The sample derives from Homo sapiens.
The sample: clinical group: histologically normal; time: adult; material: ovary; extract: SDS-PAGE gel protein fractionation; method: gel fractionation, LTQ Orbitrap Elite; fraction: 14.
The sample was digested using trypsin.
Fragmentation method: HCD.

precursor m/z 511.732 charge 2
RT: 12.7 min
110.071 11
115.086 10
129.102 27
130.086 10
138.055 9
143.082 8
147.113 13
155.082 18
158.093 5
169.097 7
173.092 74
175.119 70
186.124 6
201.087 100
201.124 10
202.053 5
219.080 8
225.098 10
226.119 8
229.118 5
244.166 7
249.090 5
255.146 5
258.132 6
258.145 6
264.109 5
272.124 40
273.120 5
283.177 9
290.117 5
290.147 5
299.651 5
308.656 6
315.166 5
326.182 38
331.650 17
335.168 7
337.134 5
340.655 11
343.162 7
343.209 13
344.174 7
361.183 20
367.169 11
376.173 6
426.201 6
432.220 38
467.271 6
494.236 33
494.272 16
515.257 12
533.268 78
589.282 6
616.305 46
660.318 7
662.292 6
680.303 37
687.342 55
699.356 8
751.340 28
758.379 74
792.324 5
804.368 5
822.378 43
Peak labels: 175.119 y1+; 290.147 y2+; 361.183 y3+; 432.220 y4+; 533.268 y5+; 680.303 y6+; 340.655 y6++; 751.340 y7+; 376.173 y7++; 822.378 y8+; 201.087 b2+; 272.124 b3+; 343.162 b4+; 158.093 y1-NH3+; 273.120 y2-NH3+; 515.257 y5-H2O+; 258.132 y5-H2O++; 616.305 y6-CH4SO+; 308.656 y6-CH4SO++; 331.650 y6-H2O++; 687.342 y7-CH4SO+; 344.174 y7-CH4SO++; 367.169 y7-H2O++; 758.379 y8-CH4SO+; 804.368 y8-H2O+; 426.201 b5-CH4SO+; 173.092 a2+; 315.166 a4+; 115.086 internal AA-CO; 143.082 internal AA; 219.080 internal AM(ox); 249.090 internal M(ox)T; 290.117 internal AAM(ox)
Possible sequences:
1. AEAAM(ox)TAADR (confident)
Modified residues: oxidation on M5
Chemical formula: C39H67N13O17S
Monoisotopic mass: 1021.4499 Da
Explained intensity: 72%
Measured neutral mass: 1021.449 Da
Stretches of unproven order: A1-E2